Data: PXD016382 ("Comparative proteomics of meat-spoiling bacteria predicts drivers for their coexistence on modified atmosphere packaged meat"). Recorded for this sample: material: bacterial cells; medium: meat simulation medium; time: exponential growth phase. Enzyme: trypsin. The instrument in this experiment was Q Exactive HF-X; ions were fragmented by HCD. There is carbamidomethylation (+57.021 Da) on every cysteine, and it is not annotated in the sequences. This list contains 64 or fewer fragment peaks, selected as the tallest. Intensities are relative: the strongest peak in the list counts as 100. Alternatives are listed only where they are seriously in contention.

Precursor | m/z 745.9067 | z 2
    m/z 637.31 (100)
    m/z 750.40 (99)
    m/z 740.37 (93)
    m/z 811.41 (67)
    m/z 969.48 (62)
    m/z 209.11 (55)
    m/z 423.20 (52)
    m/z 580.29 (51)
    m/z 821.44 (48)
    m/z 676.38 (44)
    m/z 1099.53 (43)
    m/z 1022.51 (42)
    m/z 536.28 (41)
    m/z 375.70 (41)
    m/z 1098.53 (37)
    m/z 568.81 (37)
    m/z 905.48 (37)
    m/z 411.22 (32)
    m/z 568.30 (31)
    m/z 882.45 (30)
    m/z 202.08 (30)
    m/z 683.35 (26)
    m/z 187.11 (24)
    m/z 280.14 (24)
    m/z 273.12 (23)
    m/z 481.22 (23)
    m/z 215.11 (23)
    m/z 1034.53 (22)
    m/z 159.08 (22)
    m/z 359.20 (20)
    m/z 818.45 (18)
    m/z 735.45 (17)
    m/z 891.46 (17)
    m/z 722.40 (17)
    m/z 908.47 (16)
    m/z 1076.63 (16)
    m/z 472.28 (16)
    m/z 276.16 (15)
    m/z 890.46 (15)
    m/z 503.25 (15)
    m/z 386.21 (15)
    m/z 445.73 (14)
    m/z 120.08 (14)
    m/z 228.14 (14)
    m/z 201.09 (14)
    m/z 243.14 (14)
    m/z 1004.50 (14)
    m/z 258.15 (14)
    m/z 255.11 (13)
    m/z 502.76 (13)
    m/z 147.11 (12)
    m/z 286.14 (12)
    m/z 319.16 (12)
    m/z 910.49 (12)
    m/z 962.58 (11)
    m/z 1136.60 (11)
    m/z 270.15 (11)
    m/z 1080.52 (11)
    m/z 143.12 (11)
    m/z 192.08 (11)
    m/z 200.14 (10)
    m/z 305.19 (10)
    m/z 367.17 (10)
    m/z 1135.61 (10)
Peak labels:
- y1, 147.11
- y3, 305.19
- y7, 735.45
- y10, 962.58
- y11, 1076.63
- b2, 215.11
- b3, 286.14
- a2, 187.11
- a3, 258.15
- Imm-F, 120.08
Putative peptide: DVAENGGIALFVGTK
Confidence: probable
Chemical formula: C66H107N17O22 | Calculated mass: 1489.7777 Da | Error: +14.2 ppm | Explained intensity: 9% | Bonds covered: 7 of 14 | Taxon: Carnobacterium maltaromaticum | Order not fixed by the main ion series: D1-V2, G6-I8, A9-V12, G13-T14
Another precursor seems to contribute: AHASNVGIASNLESAAGFLM(ox)EK, 3+, precursor 745.04. Ions: b2 209.11, y2 276.16, b3 280.14, y3 423.20, b5 481.22, y4 536.28, b6 580.29, b7 637.31, y5 683.35, y6 740.37, b8 750.40, y7 811.41, b9 821.44, y8 882.45, b10 908.47, y9 969.48, b11 1022.51, y10 1098.53, b12 1135.61